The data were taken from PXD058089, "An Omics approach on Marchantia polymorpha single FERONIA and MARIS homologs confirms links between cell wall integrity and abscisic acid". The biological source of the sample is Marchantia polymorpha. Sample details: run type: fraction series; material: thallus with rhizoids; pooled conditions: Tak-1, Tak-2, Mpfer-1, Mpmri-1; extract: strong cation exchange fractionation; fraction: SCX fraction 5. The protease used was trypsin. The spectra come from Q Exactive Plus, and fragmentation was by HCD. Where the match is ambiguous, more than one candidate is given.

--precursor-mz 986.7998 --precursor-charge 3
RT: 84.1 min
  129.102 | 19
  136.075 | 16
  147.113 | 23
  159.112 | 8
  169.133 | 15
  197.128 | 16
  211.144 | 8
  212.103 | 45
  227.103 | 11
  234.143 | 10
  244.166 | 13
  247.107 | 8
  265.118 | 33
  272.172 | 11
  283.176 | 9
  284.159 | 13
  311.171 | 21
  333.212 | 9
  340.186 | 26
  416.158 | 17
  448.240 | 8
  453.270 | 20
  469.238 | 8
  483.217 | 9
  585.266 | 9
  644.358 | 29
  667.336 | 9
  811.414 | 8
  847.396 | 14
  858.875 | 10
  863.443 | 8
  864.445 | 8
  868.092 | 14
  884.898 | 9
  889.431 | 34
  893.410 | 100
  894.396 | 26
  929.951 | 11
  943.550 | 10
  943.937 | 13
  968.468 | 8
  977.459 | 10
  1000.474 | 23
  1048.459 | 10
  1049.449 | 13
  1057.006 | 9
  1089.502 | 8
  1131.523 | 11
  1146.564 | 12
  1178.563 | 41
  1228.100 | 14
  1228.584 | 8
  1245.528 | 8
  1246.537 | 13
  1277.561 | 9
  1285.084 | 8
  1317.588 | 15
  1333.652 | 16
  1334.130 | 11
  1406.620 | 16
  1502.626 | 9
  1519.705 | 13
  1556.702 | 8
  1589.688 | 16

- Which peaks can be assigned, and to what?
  [(147.113, "y1 +K"), (234.143, "y2 +S"), (333.212, "y3 +V"), (448.240, "y4 +D"), (644.358, "y6 +PV"), (858.875, "y15(2+)"), (894.396, "y16(2+) +A"), (943.937, "y17(2+) +V"), (1000.474, "y18(2+) +L"), (1057.006, "y19(2+) +I"), (1178.563, "y22(2+) +GDA"), (1228.100, "y23(2+) +V"), (1333.652, "y25(2+) +PN"), (889.431, "y25(3+)"), (1406.620, "b26(2+)"), (129.102, "y1-H2O"), (968.468, "y18-CH4SO(2+)"), (1146.564, "y22-CH4SO(2+)"), (585.266, "b5-H2O"), (265.118, "a2"), (311.171, "PNV internal"), (483.217, "PNVGD internal"), (136.075, "imm. Y")]

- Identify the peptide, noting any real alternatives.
  EYPNVGDAILVADM[+15.9949]SSNFC[+57.0215]SKPVDVSK
Probability: 99%
Other possibilities: none